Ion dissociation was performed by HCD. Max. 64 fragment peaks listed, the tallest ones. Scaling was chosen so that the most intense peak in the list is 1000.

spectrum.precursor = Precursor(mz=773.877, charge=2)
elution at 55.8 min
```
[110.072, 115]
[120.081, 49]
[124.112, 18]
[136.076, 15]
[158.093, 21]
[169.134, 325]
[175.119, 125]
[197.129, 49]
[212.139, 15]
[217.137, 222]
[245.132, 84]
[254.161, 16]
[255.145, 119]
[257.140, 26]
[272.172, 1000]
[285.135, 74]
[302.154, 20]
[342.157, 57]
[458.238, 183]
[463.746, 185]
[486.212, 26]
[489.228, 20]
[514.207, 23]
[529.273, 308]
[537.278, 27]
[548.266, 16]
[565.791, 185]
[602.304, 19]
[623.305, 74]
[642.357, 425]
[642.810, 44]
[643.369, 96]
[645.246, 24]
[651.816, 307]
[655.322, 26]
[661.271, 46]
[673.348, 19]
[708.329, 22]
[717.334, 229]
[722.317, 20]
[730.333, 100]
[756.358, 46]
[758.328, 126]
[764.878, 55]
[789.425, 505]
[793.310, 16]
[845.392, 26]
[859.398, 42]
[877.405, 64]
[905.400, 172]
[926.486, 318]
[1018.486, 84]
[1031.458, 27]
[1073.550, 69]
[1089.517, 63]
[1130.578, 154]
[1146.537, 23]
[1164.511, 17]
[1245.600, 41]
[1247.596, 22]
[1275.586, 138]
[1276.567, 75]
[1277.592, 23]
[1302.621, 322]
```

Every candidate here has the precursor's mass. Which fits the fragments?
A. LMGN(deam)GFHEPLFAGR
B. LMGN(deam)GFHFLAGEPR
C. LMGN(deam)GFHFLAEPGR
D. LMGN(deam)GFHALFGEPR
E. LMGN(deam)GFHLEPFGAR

B. Matching the b and y ions to the spectrum gives 16 for A, 25 for B, 22 for C, 21 for D and 16 for E.

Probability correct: 99%
Fragment ions: y2+ at 272.172, y7+ at 789.425, y6+ at 642.357, y12+ at 1302.621, y8+ at 926.486, y5+ at 529.273, y12++ at 651.816, y13++ at 717.334, a2+ at 217.137, y8++ at 463.746, y10++ at 565.791, y4+ at 458.238, b8+ at 905.400, y10+ at 1130.578, b12+ at 1275.586, b7+ at 758.328, y1+ at 175.119, y2-NH3+ at 255.145, imm. H at 110.072, a7+ at 730.333, b2+ at 245.132, b9+ at 1018.486, int. FH at 285.135, y11++ at 623.305, y9+ at 1073.550, a8+ at 877.405, b10+ at 1089.517, int. GFH at 342.157, parent-H2O++ at 764.878, imm. F at 120.081, y12-H2O++ at 642.810, y11+ at 1245.600, y9++ at 537.278, int. FH-CO at 257.140, b11+ at 1146.537, y13-H2O++ at 708.329, a12+ at 1247.596, y1-NH3+ at 158.093, b3+ at 302.154, int. GFHF at 489.228, y2-H2O+ at 254.161